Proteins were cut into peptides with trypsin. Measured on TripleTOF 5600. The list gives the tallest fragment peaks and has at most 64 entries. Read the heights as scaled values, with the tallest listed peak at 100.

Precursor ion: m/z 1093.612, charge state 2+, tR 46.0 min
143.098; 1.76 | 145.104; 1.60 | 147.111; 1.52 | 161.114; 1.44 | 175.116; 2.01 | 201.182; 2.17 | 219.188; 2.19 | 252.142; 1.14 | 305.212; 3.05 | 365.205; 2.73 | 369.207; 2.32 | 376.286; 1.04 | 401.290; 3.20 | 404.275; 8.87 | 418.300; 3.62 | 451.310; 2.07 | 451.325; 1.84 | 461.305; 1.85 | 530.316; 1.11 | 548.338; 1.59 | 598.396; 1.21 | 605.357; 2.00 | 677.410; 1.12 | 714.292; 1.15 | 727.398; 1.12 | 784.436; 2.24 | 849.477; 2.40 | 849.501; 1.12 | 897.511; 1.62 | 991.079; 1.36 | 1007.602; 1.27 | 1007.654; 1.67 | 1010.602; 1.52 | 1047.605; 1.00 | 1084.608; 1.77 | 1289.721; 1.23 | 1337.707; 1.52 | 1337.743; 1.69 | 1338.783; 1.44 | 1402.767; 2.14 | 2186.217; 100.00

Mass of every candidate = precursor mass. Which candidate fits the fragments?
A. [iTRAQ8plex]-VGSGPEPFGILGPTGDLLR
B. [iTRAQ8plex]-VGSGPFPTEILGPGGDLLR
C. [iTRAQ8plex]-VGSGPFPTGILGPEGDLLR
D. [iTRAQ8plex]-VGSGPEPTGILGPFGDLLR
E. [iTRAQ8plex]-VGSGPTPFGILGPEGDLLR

B

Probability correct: 99%
Peaks accounted for: 175.116 is y1 | 305.212 is cleaved tag | 376.286 is a1 | 401.290 is y3 | 404.275 is b1 | 461.305 is b2 | 530.316 is b3-18 | 548.338 is b3 | 605.357 is b4 | 727.398 is y7 | 784.436 is y8 | 849.477 is b6 | 897.511 is y9 | 1010.602 is y10 | 1084.608 is precursor-18(2+) | 1289.721 is b10 | 1337.743 is y13 | 1402.767 is b11 | 2186.217 is precursor